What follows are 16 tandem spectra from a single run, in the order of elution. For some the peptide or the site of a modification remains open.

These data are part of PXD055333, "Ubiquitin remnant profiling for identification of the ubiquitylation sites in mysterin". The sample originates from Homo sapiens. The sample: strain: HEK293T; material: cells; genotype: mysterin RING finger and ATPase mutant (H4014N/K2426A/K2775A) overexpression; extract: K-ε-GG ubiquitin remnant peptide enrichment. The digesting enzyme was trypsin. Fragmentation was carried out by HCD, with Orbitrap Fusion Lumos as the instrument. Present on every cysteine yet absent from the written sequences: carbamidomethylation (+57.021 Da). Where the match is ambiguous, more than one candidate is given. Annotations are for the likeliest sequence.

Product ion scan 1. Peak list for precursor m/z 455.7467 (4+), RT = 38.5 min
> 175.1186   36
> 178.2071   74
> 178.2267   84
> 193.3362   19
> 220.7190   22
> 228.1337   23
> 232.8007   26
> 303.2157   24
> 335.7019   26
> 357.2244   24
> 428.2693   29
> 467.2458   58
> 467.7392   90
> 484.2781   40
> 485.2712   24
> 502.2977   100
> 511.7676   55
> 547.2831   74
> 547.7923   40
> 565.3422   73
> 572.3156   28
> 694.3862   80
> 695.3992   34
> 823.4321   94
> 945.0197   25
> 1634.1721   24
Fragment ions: 175.1186 is y1 +R | 303.2157 is y2 +K | 565.3422 is y4 +YV | 694.3862 is y5 +E | 823.4321 is y6 +E | 511.7676 is y8++ +AQ | 547.2831 is y9++ +A | 485.2712 is b4 | 467.2458 is y7-H2O++ | 467.7392 is y7-NH3++ | 228.1337 is internal NL
Proposed peptide: KENLK[GG]AAQEEYVKR
Confidence: 90%
Not ruled out: K[GG]ENLKAAQEEYVKR [5%]
Positional isomers that this scan does not fully resolve.

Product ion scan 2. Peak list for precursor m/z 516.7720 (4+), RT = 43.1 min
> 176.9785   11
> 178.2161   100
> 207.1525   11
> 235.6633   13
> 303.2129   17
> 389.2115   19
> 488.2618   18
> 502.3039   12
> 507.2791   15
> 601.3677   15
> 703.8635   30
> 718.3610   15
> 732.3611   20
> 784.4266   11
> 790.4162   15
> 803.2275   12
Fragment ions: 389.2115 is y3 +NQK | 502.3039 is y4 +I | 601.3677 is y5 +V | 703.8635 is y13++ | 732.3611 is b12++
Proposed peptide: RK[GG]VCGDSDKGFVVINQK
Confidence: 60%
Not ruled out: RKVCGDSDK[GG]GFVVINQK [30%]
Positional isomers that this scan does not fully resolve.

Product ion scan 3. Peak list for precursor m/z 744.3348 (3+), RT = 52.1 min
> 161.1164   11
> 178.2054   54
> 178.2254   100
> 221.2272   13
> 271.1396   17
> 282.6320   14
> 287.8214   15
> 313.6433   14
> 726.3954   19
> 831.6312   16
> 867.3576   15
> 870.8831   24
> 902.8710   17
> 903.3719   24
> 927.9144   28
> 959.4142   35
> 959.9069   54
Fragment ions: 867.3576 is y14++ | 902.8710 is y15++ +A | 959.4142 is y16++ +L | 903.3719 is y15++ M+1
Proposed peptide: AK[GG]LAEQAERYDDM[Oxidation]AACMK
Confidence: 30%
Not ruled out: AK[GG]LAEQAERYDDMAACM[Oxidation]K [25%]
Positional isomers that this scan does not fully resolve.

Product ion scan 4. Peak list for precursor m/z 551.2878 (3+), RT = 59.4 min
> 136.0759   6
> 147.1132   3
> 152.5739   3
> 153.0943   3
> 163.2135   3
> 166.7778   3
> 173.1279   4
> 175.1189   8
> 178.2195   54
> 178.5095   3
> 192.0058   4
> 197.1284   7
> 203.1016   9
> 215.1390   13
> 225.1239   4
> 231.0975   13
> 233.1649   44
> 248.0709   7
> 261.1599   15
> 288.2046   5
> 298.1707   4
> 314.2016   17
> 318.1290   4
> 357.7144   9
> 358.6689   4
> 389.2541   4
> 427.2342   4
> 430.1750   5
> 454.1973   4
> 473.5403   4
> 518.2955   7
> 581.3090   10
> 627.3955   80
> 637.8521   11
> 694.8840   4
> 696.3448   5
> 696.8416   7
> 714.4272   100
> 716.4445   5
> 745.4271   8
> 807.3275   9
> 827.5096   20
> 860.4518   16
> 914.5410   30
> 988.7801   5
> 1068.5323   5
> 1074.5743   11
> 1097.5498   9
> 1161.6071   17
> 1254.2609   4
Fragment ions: 175.1189 is y1 +R | 288.2046 is y2 +L | 627.3955 is y4 +PK[GG] | 314.2016 is y4++ | 714.4272 is y5 +S | 357.7144 is y5++ | 827.5096 is y6 +I | 914.5410 is y7 +S | 1074.5743 is y8 +C | 1161.6071 is y9 +S | 581.3090 is y9++ | 696.3448 is y11++ +TE | 261.1599 is b2 +LF | 807.3275 is b7-H2O | 233.1649 is a2 | 203.1016 is internal TE-CO | 231.0975 is internal TE | 248.0709 is internal SC | 318.1290 is internal TES | 427.2342 is internal SPK[GG] | 696.8416 is y11++ M+1
Proposed peptide: LFTESCSISPK[GG]LR
Confidence: 99%

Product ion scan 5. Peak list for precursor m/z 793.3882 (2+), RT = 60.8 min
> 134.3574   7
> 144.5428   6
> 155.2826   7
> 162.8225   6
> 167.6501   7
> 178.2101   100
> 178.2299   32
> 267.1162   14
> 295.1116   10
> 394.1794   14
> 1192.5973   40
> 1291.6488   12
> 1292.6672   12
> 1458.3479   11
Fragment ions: 1192.5973 is y10 | 1291.6488 is y11 +V | 295.1116 is b2 +M[Oxidation]F | 394.1794 is b3 +V | 267.1162 is a2
Proposed peptide: M[Oxidation]FVGGLSWDTSK[GG]K
Confidence: 55%

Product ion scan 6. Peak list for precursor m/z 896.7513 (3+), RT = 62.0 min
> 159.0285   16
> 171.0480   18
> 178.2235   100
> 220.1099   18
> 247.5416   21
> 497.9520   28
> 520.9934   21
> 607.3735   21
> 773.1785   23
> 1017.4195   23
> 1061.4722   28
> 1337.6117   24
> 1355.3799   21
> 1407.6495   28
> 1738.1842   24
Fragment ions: 1061.4722 is y9 | 1407.6495 is y12 +AFQ
Proposed peptide: VNDNK[GG]EPEQIAFQDEDEAQLNK
Confidence: 60%

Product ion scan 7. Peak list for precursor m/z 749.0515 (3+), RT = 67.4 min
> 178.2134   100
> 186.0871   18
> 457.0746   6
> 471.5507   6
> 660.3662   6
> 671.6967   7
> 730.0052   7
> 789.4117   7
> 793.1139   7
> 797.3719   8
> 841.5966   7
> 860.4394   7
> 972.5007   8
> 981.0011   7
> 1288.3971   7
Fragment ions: 660.3662 is y6 | 789.4117 is y7 +E | 860.4394 is y8 +A | 981.0011 is y16++ | 186.0871 is b2 +AN | 972.5007 is y16-NH3++
Proposed peptide: ANVPNK[GG]VIQCFAETGQVQK
Confidence: 90%

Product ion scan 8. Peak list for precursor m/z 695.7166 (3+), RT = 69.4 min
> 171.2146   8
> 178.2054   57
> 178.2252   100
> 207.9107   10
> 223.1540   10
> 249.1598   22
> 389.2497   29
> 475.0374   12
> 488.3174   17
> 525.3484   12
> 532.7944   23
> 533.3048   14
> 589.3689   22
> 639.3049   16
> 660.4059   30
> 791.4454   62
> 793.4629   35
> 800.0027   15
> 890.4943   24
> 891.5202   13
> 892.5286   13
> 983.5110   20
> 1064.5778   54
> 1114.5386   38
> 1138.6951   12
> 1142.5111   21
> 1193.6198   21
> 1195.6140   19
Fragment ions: 389.2497 is y2 +K[GG]K | 488.3174 is y3 +V | 589.3689 is y4 +T | 660.4059 is y5 +A | 791.4454 is y6 +M | 1193.6198 is y10 | 249.1598 is b4++ | 793.4629 is b8 | 892.5286 is b9 +V | 1064.5778 is b11 +GD | 532.7944 is b11++ | 1195.6140 is b12 +M
Proposed peptide: LNRLPAAGVGDMVMATVK[GG]K
Confidence: 98%

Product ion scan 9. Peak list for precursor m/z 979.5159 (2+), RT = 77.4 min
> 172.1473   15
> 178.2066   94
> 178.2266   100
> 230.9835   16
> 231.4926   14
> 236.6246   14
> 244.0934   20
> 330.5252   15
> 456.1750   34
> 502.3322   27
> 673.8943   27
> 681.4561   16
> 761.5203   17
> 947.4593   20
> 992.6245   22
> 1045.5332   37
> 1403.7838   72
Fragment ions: 502.3322 is y3 +K[GG]LK | 992.6245 is y7 | 673.8943 is y10++ +PQE | 1403.7838 is y11 +G | 456.1750 is b5 | 244.0934 is internal GEG
Proposed peptide: [Gln->pyro-Glu]-QTGEGVGPQEYTLLK[GG]LK
Confidence: 75%
Not ruled out: [Gln->pyro-Glu]-QTGEGVGPQEYTLLKLK[GG] [15%]
Positional isomers that this scan does not fully resolve.

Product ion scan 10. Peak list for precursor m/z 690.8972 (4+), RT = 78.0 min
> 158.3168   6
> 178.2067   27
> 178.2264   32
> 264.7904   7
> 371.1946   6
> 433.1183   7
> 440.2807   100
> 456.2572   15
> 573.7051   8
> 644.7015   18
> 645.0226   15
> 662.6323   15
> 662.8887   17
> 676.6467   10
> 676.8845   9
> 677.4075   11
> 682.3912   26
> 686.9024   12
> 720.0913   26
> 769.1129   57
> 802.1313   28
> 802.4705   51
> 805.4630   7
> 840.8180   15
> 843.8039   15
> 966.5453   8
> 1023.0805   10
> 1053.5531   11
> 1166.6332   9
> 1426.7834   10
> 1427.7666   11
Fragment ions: 440.2807 is y8++ | 966.5453 is y18++ | 644.7015 is y18+++ | 1023.0805 is y19++ +I | 682.3912 is y19+++ | 720.0913 is y20+++ +I | 769.1129 is y21+++ +F | 802.1313 is y22+++ +V | 456.2572 is b3 +K[GG]NV | 843.8039 is b22+++ | 802.4705 is y22+++ M+1
Proposed peptide: K[GG]NVFIIGATNRPDIIDPAILRPGR
Confidence: 90%

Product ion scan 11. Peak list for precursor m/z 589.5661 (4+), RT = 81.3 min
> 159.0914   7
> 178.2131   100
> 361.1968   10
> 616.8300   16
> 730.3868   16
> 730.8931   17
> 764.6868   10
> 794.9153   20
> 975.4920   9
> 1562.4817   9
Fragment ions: 616.8300 is y9++ | 730.3868 is y11++ +NL | 794.9153 is y12++ +E | 730.8931 is y11++ M+1
Proposed peptide: [Gln->pyro-Glu]-QKVDSLLENLEK[GG]IEKEQSK
Confidence: 35%
Not ruled out: [Gln->pyro-Glu]-QKVDSLLENLEKIEK[GG]EQSK [20%]; [Gln->pyro-Glu]-QKVDSLLENLEKIEKEQSK[GG] [5%]
Positional isomers that this scan does not fully resolve.

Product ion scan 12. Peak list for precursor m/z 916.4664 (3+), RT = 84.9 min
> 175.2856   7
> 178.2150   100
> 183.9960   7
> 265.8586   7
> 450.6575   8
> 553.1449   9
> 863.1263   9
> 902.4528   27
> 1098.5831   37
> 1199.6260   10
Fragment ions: 902.4528 is y8 | 1098.5831 is y10 +PV | 1199.6260 is y11 +T
Proposed peptide: WM[Oxidation]IQYNNLNLK[GG]TPVPSDIDISR
Confidence: 60%

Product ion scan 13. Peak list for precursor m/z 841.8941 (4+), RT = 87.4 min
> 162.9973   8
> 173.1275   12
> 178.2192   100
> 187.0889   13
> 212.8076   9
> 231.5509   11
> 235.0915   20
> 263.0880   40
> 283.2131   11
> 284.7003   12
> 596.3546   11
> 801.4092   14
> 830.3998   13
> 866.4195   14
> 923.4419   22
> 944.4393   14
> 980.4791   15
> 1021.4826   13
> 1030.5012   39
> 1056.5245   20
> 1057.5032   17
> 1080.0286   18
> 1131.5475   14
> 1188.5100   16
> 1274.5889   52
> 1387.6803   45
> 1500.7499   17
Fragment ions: 596.3546 is y5 | 1056.5245 is y9 | 1274.5889 is y11 +SM | 1387.6803 is y12 +L | 1500.7499 is y13 +I | 801.4092 is y14++ +T | 1030.5012 is y19++ | 1080.0286 is y20++ +V | 263.0880 is b2 +MM | 1021.4826 is y19-H2O++ | 1188.5100 is b10-H2O | 235.0915 is a2
Proposed peptide: MMVDK[GG]DGDVTVTNDGATILSMMDVDHQIAK
Confidence: 90%

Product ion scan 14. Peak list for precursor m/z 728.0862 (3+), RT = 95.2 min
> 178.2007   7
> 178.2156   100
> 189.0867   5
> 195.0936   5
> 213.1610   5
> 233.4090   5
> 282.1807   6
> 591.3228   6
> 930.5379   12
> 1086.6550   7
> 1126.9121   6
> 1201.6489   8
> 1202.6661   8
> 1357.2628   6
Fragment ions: 930.5379 is y7 | 1201.6489 is y10 +DGV | 213.1610 is b2 +VL | 282.1807 is b3-H2O
Proposed peptide: VLSVLLNELDGVGLK[GG]TIER
Confidence: 60%

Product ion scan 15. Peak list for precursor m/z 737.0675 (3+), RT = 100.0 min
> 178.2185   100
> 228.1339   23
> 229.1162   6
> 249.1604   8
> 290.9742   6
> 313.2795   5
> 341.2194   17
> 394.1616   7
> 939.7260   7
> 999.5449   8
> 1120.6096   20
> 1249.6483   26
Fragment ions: 1120.6096 is y9 | 1249.6483 is y10 +E | 228.1339 is b2 +LN | 341.2194 is b3 +L | 394.1616 is internal TEY
Proposed peptide: LNLLTEYIEGGTLK[GG]DFLR
Confidence: 60%

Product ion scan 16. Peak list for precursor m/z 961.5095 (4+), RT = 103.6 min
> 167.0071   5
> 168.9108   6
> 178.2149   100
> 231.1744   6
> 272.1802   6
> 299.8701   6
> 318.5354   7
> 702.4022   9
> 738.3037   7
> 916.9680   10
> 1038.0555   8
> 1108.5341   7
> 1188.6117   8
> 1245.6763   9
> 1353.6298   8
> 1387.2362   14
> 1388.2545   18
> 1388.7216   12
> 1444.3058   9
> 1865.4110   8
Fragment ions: 916.9680 is y17++ | 1038.0555 is y18++ +K[GG] | 1188.6117 is y21++ +STL | 1387.2362 is y25++
Proposed peptide: EVLTGNDEVIGQVLSTLK[GG]SEDVPYTAALTAVRPSR
Confidence: 60%